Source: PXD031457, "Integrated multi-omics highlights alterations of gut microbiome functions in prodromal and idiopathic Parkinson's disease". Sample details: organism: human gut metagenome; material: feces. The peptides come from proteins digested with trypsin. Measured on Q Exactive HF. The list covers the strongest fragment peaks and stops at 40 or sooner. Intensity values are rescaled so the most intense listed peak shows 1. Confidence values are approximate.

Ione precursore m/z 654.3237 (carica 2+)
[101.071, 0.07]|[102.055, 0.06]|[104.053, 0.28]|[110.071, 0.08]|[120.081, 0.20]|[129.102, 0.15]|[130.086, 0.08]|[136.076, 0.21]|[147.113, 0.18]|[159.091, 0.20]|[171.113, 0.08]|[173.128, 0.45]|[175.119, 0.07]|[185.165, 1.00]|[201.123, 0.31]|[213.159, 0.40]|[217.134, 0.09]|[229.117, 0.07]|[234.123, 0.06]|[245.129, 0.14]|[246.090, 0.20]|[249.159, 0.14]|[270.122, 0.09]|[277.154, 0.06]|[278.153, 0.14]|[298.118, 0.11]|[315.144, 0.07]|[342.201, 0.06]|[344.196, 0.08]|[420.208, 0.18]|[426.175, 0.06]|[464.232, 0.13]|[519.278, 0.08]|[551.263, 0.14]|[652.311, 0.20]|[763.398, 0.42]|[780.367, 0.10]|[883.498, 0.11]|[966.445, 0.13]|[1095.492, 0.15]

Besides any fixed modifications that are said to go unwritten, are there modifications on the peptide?
Modifications to report: none.

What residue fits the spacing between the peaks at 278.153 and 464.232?
A residue mass of 186.079, that of tryptophan (W), matches the observed gap of 186.079.

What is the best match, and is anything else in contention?
#1 LVEWQTSWMK: high, 99%

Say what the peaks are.
101.07 Q immonium, 102.06 E immonium, 104.05 M immonium, 129.10 y1-H2O, 130.09 y1-NH3, 147.11 y1, 159.09 W immonium, 185.17 a2, 201.12 internal-VE-CO, 213.16 b2, 229.12 internal-VE, 278.15 y2, 315.14 internal-WQ, 342.20 b3, 464.23 y3, 551.26 y4, 652.31 y5, 780.37 y6, 966.45 y7, 1095.49 y8

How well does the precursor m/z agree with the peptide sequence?
Calculated m/z 654.3263 implies an error of -3.9 ppm.

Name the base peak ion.
The ion observed at m/z 185.165 is a2. It represents the first 2 residues (LV), charge 1+, minus CO.